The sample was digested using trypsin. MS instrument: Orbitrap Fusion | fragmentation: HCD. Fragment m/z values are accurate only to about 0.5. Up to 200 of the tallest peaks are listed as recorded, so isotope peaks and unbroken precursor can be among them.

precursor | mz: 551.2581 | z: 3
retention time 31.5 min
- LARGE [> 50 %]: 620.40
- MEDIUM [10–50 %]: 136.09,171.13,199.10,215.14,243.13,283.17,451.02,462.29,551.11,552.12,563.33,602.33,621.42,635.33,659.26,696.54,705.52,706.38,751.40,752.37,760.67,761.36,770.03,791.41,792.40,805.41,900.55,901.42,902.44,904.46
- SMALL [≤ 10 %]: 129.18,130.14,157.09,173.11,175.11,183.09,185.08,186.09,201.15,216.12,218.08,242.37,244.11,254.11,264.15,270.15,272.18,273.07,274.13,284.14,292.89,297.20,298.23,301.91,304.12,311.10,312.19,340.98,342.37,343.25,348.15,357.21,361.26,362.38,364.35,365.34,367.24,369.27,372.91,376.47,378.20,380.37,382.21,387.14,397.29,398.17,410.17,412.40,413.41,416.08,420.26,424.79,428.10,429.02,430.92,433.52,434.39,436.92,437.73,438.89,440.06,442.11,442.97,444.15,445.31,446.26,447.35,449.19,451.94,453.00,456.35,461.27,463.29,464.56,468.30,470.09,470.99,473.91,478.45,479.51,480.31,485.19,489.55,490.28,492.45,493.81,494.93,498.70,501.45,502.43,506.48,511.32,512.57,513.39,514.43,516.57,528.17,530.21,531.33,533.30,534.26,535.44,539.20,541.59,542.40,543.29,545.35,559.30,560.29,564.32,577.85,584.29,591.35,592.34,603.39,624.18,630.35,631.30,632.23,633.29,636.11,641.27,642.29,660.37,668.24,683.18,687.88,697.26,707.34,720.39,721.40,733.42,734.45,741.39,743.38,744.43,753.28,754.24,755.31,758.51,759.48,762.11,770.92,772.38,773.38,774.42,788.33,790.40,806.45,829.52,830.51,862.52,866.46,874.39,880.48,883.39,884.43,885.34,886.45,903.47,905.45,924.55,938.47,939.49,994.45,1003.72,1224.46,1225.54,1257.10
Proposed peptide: LEGKDDNEMGTTSVR 99%
Formula: C65H110N20O28S
Precursor mass error: +0.3 ppm
Backbone bonds with an ion: 10 of 14
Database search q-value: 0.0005
Peptide ends: one end was not made by the enzyme
Identified fragments: y6 (620.40) | b8 (901.42) | y13++ (705.52) | y7 (751.40) | y6 isotope (621.42) | a2 (215.14) | y4 (462.29) | y14++ (770.03) | b2 (243.13) | y5 (563.33) | b8 isotope (902.44) | y13-H2O++ (696.54) | y6-H2O (602.33) | y3 (361.26) | b7 (772.38) | b8-NH3 (884.43) | y1 (175.11) | y4 isotope (463.29) | y6-H2O isotope (603.39) | b7 isotope (773.38) | y5 isotope (564.32) | y8 (880.48) | y9 (994.45) | y3 isotope (362.38) | b8-NH3 isotope (885.34)